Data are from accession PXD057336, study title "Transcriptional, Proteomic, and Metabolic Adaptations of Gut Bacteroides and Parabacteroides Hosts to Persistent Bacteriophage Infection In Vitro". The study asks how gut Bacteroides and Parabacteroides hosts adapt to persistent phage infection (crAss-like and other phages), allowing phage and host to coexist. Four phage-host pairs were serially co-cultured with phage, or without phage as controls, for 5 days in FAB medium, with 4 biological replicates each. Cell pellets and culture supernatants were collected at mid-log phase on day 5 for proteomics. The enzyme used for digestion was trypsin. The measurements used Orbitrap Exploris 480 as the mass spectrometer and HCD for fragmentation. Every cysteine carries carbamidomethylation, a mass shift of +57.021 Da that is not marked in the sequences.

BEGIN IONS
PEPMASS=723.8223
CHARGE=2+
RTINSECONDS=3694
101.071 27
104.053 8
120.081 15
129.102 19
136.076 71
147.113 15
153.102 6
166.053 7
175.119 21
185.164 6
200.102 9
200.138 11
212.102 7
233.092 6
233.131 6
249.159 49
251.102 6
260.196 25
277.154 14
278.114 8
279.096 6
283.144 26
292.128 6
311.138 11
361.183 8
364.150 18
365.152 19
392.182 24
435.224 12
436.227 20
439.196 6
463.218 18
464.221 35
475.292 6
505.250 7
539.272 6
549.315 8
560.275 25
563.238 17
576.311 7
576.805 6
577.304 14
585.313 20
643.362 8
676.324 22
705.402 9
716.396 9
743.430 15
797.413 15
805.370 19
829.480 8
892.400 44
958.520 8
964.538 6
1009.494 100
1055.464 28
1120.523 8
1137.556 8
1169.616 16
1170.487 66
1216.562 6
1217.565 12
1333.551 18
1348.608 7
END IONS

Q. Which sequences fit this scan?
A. {"IYDYSELSDADR": 0.99}

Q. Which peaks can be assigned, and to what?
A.
m/z 136.076: imm. Y
m/z 175.119: y1
m/z 249.159: a2
m/z 277.154: b2
m/z 361.183: y3
m/z 392.182: b3
m/z 563.238: y5
m/z 676.324: y6
m/z 805.370: y7
m/z 892.400: y8
m/z 1055.464: y9
m/z 1170.487: y10
m/z 1333.551: y11
Looks chimeric with: FYQPDGTTSLYR, charge 2, m/z 724.35; its peaks: b2 311.138, b3 439.196, y7 797.413, y9 1009.494, y10 1137.556